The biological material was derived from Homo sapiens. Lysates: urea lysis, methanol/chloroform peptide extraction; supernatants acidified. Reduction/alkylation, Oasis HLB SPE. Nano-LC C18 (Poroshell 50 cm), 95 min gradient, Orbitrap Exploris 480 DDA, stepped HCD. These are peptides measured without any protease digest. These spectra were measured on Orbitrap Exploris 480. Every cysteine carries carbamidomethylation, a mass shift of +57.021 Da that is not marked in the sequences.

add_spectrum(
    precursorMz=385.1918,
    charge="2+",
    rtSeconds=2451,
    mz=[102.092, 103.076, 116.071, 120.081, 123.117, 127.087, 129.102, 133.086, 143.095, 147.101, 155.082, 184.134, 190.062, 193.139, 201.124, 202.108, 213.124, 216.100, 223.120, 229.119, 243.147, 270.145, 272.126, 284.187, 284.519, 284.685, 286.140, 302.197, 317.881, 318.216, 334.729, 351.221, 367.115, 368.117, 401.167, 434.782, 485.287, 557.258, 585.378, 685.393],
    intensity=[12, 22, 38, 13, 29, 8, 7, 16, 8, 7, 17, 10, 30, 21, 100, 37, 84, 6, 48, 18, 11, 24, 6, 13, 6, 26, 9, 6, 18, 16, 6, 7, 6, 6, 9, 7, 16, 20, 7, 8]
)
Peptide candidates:
  DLGDVGPP: 0.99
Mods: none
Mass error: +4.8 ppm
Explained intensity: 41%
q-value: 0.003
Source protein: Olfactomedin-4 (OLFM4, Q6UX06)
Position in protein: 21-28
Organism: Homo sapiens
Precursor neutral mass: 768.369 Da
Order not fixed by the main ion series: D1-L2
Ions assigned:
116.071	y1+
201.124	a2+
213.124	y2+
229.119	b2+
270.145	y3+
272.126	internal-GDV
286.140	b3+
401.167	b4+
557.258	b6+